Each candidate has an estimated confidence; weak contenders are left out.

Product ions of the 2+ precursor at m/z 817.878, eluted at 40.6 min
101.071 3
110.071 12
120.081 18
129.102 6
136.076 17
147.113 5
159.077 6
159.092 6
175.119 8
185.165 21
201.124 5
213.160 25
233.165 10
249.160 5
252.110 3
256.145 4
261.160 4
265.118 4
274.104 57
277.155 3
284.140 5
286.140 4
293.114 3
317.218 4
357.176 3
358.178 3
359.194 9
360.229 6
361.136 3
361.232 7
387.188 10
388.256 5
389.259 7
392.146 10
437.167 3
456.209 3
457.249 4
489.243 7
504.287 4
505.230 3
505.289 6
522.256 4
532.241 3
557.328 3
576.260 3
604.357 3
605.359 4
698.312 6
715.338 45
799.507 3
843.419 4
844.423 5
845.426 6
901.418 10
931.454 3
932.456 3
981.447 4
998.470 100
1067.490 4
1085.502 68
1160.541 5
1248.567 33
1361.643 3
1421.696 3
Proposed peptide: TGDLYSPWPEEANR
Confidence in the match: 0.99
Mods: none
Chemical formula: C72H103N19O25
Theoretical neutral mass: 1633.7372 Da
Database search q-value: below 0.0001
Residues the ladder does not order: T1-G2, P9-E10, E11-N13
Fragment assignments:
| m/z | ion |
|---|---|
| 175.119 | y1 |
| 489.243 | y4 |
| 715.338 | y6 |
| 901.418 | y7 |
| 998.470 | y8 |
| 1085.502 | y9 |
| 1248.567 | y10 |
| 1361.643 | y11 |
| 159.077 | b2 |
| 274.104 | b3 |
| 387.188 | b4 |
| 698.312 | y6-NH3 |
| 981.447 | y8-NH3 |
| 1067.490 | y9-H2O |
| 532.241 | b5-H2O |
| 359.194 | a4 |
| 249.160 | internal LY-CO |
| 256.145 | internal PW-CO |
| 277.155 | internal LY |
| 284.140 | internal PW |
| 286.140 | internal GDL |
| 136.076 | immonium Y |
| 159.092 | immonium W |

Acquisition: The peptides result from digestion with trypsin. Fragmentation used: HCD.